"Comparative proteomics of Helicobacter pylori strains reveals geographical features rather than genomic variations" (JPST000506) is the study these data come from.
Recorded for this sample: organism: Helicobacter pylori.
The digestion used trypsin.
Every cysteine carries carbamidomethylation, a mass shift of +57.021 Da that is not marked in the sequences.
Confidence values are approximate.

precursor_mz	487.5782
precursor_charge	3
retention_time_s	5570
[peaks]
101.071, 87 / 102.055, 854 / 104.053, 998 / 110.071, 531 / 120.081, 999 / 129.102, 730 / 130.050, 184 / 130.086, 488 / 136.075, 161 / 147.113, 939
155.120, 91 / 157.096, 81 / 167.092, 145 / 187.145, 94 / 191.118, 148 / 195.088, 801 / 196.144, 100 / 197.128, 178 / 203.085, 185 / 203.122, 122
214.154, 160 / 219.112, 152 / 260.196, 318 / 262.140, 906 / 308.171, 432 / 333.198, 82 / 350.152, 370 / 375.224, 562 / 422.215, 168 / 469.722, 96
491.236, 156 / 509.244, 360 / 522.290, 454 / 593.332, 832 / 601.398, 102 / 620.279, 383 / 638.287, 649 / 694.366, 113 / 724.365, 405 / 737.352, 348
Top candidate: GHLNSEVMAFIDK
Confidence in the match: almost certain
Lower-ranked matches: n/a
PTMs: none
Molecular formula: C64H101N17O20S
Share of listed intensity explained: 87%
Residues whose order the peaks leave open: G1-H2
Ions assigned:
102.06: E immonium
104.05: M immonium
110.07: H immonium
120.08: F immonium
129.10: y1-H2O+
130.09: y1-NH3+
147.11: y1+
167.09: a2+
191.12: int(AF-CO)
195.09: b2+
203.09: int(MA)
219.11: int(AF)
262.14: y2+
308.17: b3+
350.15: int(MAF)
375.22: y3+
422.22: b4+
491.24: b5-H2O+
509.24: b5+
522.29: y4+
593.33: y5+
620.28: b6-H2O+
638.29: b6+
724.37: y6+
737.35: b7+